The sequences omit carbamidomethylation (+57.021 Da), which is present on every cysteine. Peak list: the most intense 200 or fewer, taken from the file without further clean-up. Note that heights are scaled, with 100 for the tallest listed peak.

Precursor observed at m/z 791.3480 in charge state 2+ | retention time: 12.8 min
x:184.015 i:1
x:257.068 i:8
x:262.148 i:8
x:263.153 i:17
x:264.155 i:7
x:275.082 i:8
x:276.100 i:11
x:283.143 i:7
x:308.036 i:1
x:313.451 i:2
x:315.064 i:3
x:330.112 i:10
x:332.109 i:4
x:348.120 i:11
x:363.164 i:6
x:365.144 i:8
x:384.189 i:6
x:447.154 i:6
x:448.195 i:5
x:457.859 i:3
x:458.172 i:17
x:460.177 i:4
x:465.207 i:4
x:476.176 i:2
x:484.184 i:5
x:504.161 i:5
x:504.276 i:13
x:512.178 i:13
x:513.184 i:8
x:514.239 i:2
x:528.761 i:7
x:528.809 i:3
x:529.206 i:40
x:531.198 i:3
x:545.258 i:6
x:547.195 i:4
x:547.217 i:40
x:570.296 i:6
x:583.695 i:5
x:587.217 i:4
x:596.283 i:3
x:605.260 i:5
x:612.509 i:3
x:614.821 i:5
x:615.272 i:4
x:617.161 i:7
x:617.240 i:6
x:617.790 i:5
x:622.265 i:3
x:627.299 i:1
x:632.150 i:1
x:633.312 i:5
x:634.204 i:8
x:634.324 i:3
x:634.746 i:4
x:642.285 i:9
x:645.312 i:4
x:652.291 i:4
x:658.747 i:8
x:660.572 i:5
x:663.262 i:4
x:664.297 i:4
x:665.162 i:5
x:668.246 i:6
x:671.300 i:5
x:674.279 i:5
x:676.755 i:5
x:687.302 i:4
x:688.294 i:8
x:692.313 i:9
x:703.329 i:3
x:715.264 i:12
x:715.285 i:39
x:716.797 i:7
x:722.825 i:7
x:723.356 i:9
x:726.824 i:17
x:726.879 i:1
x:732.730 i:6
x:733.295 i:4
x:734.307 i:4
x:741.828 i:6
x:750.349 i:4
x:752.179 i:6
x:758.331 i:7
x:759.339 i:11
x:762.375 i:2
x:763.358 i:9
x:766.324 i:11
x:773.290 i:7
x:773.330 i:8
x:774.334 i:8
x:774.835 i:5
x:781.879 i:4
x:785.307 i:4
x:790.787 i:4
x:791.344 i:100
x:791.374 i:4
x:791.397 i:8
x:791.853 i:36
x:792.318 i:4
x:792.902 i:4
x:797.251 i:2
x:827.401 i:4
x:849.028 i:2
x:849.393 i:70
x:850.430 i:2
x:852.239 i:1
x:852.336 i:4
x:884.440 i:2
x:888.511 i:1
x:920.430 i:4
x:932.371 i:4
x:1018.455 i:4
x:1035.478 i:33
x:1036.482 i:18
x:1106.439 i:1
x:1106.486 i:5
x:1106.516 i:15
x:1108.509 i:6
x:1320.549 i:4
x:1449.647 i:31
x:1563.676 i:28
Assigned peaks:
y2	262.148
y4	504.276
y5	633.312
y6	762.375
y7	849.393
y8	1035.478
y9	1106.516
y10^2+	617.790
y12^2+	726.824
b3	348.120
b4	476.176
b5	547.217
b6	733.295
b11	1320.549
y8-NH3	1018.455
b3-H2O	330.112
b4-H2O	458.172
b5-H2O	529.206
b6-H2O	715.285
p^2+	791.344
p^2+ 13C	791.853
y8 13C	1036.482
Candidate peptides:
1) EAM(ox)QAWSEEELSR (prob. 99%)
Modifications: oxidation on M3; Calculated mass: 1580.6777 Da; Protein: Glycogen debranching enzyme (GDB1, Q06625); Order not shown by the fragments: A2-M3, E10-L11, S12-R13

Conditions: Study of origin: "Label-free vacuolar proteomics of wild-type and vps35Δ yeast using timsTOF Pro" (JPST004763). Taxonomy: Saccharomyces cerevisiae. Vacuoles were isolated from wild-type and vps35 deletion Saccharomyces cerevisiae grown to stationary phase and analysed by label-free proteomics. The aim was to identify retromer cargoes that accumulate in vacuoles when the retromer subunit Vps35 is missing. Experimental condition: strain: BY4741; material: isolated vacuoles; genotype: wild type; time: stationary phase. Proteins were digested with trypsin. Data were collected on timsTOF Pro.